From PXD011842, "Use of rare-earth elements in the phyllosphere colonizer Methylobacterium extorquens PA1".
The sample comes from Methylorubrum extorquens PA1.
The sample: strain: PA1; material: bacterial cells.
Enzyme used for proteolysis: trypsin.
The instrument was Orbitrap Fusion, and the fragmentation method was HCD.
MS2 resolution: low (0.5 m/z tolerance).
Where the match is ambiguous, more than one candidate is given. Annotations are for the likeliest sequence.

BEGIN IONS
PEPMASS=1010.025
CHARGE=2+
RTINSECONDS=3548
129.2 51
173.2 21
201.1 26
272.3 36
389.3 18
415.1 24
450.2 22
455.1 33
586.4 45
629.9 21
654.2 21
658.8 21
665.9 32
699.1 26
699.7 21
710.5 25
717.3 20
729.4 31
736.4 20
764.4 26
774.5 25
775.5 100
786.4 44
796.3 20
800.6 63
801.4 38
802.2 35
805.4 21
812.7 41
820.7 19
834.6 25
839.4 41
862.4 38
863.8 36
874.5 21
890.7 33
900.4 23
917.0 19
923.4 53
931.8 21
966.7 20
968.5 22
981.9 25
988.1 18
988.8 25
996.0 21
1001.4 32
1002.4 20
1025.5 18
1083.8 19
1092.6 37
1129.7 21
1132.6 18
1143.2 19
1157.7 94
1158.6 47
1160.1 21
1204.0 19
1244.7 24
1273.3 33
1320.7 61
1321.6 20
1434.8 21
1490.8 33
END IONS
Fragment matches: 173.2 a2, 201.1 b2, 272.3 b3, 450.2 y4, 586.4 b6, 775.5 y7, 834.6 a8, 862.4 b8, 874.5 y16++, 890.7 y8, 966.7 y18++, 1001.4 precursor-H2O++, 1129.7 b11, 1157.7 y11, 1158.6 y11 isotope, 1244.7 b12, 1320.7 y12, 1321.6 y12 isotope, 1490.8 y14
Leading candidate: SIAEKGIYPAVDPLDSTSR [0.99]
PTMs: none
Chemical formula: C88H143N23O31
Monoisotopic mass: 2018.0320 Da
Matched intensity: 37%
Backbone bonds with an ion: 10 of 18
Taxon: Methylorubrum extorquens